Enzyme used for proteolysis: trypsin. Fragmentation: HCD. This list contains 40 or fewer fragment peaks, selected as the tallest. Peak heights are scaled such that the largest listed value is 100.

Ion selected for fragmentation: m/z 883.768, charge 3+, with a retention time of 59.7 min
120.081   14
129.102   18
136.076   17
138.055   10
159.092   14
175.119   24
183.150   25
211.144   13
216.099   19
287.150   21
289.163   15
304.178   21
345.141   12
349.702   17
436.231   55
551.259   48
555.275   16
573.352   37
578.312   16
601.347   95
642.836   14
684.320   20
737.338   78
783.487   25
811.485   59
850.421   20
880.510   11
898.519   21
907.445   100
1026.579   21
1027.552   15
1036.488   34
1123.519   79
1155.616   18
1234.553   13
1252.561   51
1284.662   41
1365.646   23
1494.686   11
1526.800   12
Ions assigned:
  175.119 y1 +R
  289.163 y2 +N
  436.231 y3 +F
  551.259 y4 +D
  737.338 y5 +W
  850.421 y6 +L
  907.445 y7 +G
  1036.488 y8 +E
  1123.519 y9 +S
  1252.561 y10 +E
  1365.646 y11 +L
  1494.686 y12 +E
  304.178 b2 +FR
  601.347 b5 +PSI
  349.702 b6(2+) +P
  811.485 b7 +I
  898.519 b8 +S
  1026.579 b9 +Q
  1155.616 b10 +E
  578.312 b10(2+)
  1284.662 b11 +E
  642.836 b11(2+)
  1526.800 b13 +LE
  1234.553 y10-H2O
  287.150 b2-NH3
  880.510 b8-H2O
  573.352 a5
  783.487 a7
  183.150 int IP-CO
  211.144 int IP
  216.099 int SQ
  345.141 int SQE
  555.275 int PISQE
  684.320 int PISQEE
  120.081 immonium F
  159.092 immonium W
Ranked matches:
  FRPSIPISQEELESEGLWDFNR	0.99
Calculated mass: 2648.2871 Da
Cleavages seen: 18 of 21
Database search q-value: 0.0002
Precursor neutral mass: 2648.282 Da